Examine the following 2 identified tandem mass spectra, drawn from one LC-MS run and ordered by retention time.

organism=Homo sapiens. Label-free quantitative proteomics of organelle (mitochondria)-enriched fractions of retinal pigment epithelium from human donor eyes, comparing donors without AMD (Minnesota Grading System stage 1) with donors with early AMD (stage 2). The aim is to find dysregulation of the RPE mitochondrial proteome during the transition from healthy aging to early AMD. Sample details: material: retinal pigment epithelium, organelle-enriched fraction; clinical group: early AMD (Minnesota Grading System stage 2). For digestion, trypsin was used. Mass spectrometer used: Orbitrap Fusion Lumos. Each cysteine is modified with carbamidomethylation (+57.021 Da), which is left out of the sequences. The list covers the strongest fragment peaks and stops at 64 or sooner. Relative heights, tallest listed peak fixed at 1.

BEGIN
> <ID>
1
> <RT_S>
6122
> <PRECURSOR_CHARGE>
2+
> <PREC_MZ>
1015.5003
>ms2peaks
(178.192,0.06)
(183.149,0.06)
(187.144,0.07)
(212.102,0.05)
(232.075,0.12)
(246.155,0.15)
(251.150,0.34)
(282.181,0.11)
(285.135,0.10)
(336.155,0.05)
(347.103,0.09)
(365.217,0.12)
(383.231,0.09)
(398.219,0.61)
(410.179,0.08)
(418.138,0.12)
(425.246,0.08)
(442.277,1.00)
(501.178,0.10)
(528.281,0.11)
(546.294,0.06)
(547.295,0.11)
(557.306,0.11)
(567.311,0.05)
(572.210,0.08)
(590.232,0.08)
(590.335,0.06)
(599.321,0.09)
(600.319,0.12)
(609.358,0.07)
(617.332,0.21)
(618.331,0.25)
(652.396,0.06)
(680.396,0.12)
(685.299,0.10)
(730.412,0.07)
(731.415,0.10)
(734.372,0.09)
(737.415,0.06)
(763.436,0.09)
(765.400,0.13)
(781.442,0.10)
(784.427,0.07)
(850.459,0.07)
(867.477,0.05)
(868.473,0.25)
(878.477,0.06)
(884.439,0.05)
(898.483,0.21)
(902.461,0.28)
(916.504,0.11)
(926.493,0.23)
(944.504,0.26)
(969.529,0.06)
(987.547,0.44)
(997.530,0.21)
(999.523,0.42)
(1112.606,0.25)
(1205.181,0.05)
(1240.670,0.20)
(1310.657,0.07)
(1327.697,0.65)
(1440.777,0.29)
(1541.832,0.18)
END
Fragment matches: 246.16: y2 +GR(me) | 442.28: y4 +PV | 557.31: y5 +D | 784.43: y7 +NI | 898.48: y8 +N | 999.52: y9 +T | 1112.61: y10 +I | 1240.67: y11 +Q | 1327.70: y12 +S | 1440.78: y13 +L | 1541.83: y14 +T | 232.08: b2 +AC | 418.14: b4 +AD | 590.23: b6 +AT | 425.25: y4-NH3 | 1310.66: y12-NH3 | 572.21: b6-H2O | 685.30: b7-H2O | 347.10: int. CAD
ID: ACADATLSQITNNIDPVGR(me) (confidence 0.85)
Monoisotopic mass: 2028.9899 Da
Source protein: Guanine nucleotide-binding protein G(I)/G(S)/G(T) subunit beta-1 (GNB1, P62873)
Order taken from the database: A1-C2, A3-D4, N13-I14, P16-V17, G18-R19

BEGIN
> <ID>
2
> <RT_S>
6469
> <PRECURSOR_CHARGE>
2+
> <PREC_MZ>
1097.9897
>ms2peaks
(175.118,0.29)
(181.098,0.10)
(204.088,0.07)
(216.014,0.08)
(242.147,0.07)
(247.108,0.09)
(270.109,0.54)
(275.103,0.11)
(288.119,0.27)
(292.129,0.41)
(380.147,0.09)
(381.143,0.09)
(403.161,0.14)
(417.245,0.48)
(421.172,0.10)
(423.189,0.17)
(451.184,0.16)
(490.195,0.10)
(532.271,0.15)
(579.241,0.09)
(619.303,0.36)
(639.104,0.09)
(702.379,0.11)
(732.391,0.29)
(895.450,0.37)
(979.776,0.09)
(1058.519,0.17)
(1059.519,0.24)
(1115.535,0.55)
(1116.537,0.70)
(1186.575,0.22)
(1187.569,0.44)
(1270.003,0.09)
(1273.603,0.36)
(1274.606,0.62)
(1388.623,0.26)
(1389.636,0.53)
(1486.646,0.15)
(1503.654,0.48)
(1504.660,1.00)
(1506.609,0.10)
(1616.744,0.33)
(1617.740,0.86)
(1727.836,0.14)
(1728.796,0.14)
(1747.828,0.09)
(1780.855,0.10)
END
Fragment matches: 175.12: y1 +R | 417.25: y3 +LE | 532.27: y4 +D | 619.30: y5 +S | 732.39: y6 +L | 895.45: y7 +Y | 1058.52: y8 +Y | 1115.54: y9 +G | 1186.58: y10 +A | 1273.60: y11 +S | 1388.62: y12 +D | 1503.65: y13 +N(deam) | 1616.74: y14 +L | 288.12: b3 +ASE | 451.18: b4 +Y | 579.24: b5 +Q | 1486.65: y13-NH3 | 270.11: b3-H2O | 423.19: a4 | 242.15: int. QL | 292.13: int. YQ | 380.15: int. SEY | 403.16: int. EYQ-H2O | 421.17: int. EYQ | 1116.54: y9 13C
ID: ASEYQLN(deam)DSAGYYLSDLER (confidence 0.85)
Monoisotopic mass: 2193.9702 Da
Source protein: Guanine nucleotide-binding protein G(t) subunit alpha-1 (GNAT1, P11488)
Order taken from the database: A1-E3, L17-E18